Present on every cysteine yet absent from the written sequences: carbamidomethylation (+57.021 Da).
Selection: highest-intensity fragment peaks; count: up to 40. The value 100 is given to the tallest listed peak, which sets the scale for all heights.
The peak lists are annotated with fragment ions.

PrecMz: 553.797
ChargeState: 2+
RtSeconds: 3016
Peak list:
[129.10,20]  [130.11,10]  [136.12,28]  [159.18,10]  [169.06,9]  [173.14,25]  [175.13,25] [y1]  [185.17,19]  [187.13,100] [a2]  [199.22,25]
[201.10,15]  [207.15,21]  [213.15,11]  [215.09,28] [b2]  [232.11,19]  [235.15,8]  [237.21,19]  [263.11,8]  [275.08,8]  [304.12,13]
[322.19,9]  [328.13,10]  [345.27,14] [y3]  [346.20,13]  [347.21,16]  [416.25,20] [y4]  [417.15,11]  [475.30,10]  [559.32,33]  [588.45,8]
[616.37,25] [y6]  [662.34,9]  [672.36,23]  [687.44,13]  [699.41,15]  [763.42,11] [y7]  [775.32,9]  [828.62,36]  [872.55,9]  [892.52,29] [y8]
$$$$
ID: TLEM[Oxidation]SLAGIR [firm, 99%]
PTMs: oxidation on M4
Chemical formula: C46H83N13O16S
Calculated monoisotopic mass: 1105.5801 Da
Intensity explained: 34%
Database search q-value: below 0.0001
From protein: Transcription-repair-coupling factor (mfd, A0R3C5)
Residues: 804-813
Observed mass: 1105.579 Da

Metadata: Taxon: Mycolicibacterium smegmatis. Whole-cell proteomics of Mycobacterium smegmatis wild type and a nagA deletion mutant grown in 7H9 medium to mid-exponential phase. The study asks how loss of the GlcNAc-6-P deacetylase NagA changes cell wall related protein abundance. Conditions of this sample: material: whole cells; medium: Middlebrook 7H9; time: mid-exponential phase (OD600 0.8); genotype: wild type. Digestion protease: trypsin. Source instrument: Orbitrap Fusion. Fragment m/z values are accurate only to about 0.5.